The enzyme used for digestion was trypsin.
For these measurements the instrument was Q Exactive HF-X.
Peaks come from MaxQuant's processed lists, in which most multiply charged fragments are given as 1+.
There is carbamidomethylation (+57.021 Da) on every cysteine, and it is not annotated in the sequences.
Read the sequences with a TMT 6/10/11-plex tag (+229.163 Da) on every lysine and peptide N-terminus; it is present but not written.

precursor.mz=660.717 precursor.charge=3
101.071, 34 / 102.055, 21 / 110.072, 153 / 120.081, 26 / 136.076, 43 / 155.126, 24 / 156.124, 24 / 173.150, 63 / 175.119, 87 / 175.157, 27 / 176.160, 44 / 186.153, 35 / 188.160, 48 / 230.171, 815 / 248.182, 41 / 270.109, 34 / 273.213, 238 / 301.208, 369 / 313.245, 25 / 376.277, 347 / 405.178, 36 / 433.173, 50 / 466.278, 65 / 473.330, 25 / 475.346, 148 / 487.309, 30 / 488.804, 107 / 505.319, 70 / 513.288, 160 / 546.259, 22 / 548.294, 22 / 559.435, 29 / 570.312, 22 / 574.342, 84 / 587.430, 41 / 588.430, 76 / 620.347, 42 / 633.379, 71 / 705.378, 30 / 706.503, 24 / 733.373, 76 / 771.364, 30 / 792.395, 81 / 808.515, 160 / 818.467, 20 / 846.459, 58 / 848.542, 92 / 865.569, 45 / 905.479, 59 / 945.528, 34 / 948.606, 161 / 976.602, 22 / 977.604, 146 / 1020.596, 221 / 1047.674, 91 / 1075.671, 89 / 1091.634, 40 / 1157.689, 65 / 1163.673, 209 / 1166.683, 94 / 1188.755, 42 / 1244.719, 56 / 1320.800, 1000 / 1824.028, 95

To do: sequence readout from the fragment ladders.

Taking the precursor at m/z 660.717 with its charge of 3+, we get a neutral mass of 1979.129 Da.

From a start of water plus a proton (19.018), the y ions read from the C-terminal end:
y1 376.277: +357.259 = K(+229.16)
y2 505.319: +129.042 = E
y3 620.347: +115.028 = D
y5 792.395: +172.048 = a gap (could be D + G, in either order)
y6 905.479: +113.084 = L/I
What remains between the final y ion and the whole peptide (MH+)? 1074.66 = a gap (residues unknown)

b-ion series, N-terminus onward, starting at 1.007 (a proton):
b1 587.430: +586.423 = K(+229.16) with the terminal +229.16
b3 848.542: +261.112 = a gap (could be F + N, in either order)
b4 976.602: +128.060 = Q
b5 1075.671: +99.069 = V
b6 1188.755: +113.084 = L/I

What the steps support is K[261.112 Da]QVL[172.048 Da]DEK; they leave the rest open. Leu and Ile weigh the same, so both are written L.

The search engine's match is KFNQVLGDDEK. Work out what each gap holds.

261.112: FN, 261.111 by calculation
172.048: GD, 172.048 by calculation
The peptide's calculated mass is 1979.130 Da.

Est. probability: 0.99
Peak labels: 230.171 [tag ion], 376.277 [y1], 948.606 [a4], 488.804 [b4^2], 848.542 [b3], 1047.674 [a5], 1075.671 [b5], 792.395 [y5], 505.319 [y2], 905.479 [y6], 620.347 [y3], 1188.755 [b6], 587.430 [b1], 101.071 [imm. Q], 487.309 [y2-18], 559.435 [a1], 120.081 [imm. F], 706.503 [a2], 976.602 [b4], 102.055 [imm. E]